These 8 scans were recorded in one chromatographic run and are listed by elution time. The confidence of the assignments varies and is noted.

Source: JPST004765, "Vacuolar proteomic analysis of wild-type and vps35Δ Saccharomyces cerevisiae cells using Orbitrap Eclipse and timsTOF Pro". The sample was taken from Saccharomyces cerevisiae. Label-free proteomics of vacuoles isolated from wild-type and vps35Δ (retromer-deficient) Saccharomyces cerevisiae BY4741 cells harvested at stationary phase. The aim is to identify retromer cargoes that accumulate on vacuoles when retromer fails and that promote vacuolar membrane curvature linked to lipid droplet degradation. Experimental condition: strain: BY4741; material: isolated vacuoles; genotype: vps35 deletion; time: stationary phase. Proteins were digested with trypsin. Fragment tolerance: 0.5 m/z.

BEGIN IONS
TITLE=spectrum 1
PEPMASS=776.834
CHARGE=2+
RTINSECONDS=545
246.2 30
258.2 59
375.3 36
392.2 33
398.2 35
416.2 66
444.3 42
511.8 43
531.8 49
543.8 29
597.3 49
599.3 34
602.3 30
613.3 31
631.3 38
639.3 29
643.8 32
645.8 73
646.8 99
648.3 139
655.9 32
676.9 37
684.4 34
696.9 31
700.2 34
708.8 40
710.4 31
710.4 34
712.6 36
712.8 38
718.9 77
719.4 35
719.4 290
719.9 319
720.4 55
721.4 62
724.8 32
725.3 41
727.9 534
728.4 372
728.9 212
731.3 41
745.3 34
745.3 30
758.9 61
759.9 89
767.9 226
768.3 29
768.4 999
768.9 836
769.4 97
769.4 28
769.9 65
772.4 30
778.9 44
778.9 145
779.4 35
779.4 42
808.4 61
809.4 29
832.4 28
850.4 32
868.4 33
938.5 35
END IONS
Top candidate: unassigned
Neutral mass: 1551.653 Da

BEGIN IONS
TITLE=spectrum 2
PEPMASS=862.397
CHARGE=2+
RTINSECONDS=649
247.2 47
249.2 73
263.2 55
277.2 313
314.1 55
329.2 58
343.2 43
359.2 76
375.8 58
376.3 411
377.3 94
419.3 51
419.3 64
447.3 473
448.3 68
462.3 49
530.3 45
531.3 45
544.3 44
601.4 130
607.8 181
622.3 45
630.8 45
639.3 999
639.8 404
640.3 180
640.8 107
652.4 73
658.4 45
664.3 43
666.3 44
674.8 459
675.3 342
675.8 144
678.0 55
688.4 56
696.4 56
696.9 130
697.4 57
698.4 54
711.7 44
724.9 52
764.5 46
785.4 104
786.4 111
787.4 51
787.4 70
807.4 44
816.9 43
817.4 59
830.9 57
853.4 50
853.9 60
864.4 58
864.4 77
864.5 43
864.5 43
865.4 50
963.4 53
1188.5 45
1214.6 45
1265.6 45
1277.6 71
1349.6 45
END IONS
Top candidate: no confident match
Neutral mass: 1722.779 Da

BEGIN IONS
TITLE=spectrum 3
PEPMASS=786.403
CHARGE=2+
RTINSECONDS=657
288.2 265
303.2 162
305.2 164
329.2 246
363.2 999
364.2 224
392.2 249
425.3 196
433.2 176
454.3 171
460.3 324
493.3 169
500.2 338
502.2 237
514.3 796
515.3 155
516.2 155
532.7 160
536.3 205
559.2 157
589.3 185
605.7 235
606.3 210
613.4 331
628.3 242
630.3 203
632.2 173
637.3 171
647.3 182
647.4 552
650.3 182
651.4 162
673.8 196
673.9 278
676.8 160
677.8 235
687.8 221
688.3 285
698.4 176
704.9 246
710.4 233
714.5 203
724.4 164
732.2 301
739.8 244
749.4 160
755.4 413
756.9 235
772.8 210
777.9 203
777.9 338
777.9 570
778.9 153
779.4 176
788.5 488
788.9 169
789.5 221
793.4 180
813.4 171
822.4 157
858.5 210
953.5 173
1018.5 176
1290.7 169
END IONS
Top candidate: unknown
Neutral mass: 1570.791 Da

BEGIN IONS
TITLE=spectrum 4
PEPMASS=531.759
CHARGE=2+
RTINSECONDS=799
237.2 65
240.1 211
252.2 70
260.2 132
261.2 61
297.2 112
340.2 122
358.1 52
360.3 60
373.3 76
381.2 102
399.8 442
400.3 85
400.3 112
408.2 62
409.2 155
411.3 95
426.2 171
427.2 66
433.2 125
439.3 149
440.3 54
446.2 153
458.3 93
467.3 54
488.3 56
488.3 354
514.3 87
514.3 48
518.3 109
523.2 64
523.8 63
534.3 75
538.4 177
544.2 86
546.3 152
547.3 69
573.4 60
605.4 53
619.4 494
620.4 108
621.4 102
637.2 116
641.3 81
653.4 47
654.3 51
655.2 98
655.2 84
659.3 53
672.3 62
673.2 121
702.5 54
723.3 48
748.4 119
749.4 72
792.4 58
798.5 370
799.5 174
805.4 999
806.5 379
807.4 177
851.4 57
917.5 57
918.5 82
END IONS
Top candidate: EQGEMDIIK 99%
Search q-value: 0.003
Neutral mass: 1061.503 Da
Peak assignments:
240.1: b2-H2O
260.2: y2
297.2: b3-H2O
373.3: y3
426.2: b4-H2O
467.3: y8++
488.3: y4
619.4: y5
620.4: y5 13C
672.3: b6-H2O
673.2: b6-NH3
748.4: y6
749.4: y6 13C
805.4: y7
806.5: y7 13C

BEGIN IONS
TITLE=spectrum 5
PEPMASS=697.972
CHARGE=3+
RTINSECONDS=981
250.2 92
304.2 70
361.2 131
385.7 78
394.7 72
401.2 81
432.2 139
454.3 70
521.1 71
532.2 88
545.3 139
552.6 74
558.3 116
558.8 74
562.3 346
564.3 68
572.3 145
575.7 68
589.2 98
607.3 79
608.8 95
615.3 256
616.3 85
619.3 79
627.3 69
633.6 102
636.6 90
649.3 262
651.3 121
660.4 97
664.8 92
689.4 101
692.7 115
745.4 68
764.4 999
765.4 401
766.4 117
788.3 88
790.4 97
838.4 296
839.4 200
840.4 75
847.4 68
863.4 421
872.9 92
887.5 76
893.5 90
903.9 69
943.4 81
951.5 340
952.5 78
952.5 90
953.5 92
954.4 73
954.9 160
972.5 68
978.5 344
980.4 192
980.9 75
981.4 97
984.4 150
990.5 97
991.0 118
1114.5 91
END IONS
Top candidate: no reliable match
Neutral mass: 2090.894 Da

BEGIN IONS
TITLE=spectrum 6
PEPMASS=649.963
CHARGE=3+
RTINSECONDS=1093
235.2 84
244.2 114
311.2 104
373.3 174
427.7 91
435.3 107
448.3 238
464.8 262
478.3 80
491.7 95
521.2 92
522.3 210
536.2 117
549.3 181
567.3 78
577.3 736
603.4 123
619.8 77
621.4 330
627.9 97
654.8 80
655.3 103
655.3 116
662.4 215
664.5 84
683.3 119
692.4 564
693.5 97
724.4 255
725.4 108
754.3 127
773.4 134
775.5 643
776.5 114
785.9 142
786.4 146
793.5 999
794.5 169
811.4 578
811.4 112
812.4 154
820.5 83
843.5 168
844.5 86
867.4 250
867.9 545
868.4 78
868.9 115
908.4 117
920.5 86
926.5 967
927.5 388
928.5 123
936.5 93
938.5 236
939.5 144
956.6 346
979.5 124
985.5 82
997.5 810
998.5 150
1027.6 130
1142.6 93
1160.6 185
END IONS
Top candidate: unknown
Neutral mass: 1946.867 Da

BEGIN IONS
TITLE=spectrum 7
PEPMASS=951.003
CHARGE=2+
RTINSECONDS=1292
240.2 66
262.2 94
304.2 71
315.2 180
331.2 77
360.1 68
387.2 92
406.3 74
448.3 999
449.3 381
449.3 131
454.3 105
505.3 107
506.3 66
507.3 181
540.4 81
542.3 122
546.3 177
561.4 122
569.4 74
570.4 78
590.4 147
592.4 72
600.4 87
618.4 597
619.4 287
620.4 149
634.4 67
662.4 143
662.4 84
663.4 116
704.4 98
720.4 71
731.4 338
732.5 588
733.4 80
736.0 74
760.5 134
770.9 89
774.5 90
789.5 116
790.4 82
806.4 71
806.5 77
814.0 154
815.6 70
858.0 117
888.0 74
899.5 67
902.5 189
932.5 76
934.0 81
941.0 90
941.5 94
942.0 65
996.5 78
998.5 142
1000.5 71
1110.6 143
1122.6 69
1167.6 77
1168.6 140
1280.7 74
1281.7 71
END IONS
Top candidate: no reliable match
Neutral mass: 1899.991 Da

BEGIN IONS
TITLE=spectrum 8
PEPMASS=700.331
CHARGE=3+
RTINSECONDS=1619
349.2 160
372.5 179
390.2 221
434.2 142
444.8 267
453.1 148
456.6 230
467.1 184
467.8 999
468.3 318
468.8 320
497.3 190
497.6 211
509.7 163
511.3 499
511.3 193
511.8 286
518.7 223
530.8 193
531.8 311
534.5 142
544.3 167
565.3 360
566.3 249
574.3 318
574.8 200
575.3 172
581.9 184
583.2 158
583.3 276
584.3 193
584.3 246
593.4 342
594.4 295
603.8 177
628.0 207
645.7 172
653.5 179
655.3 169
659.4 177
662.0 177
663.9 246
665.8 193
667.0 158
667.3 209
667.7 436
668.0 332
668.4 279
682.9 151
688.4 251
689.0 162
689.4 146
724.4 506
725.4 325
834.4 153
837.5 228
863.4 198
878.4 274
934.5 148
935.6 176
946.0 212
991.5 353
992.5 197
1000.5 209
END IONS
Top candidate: unassigned
Neutral mass: 2097.971 Da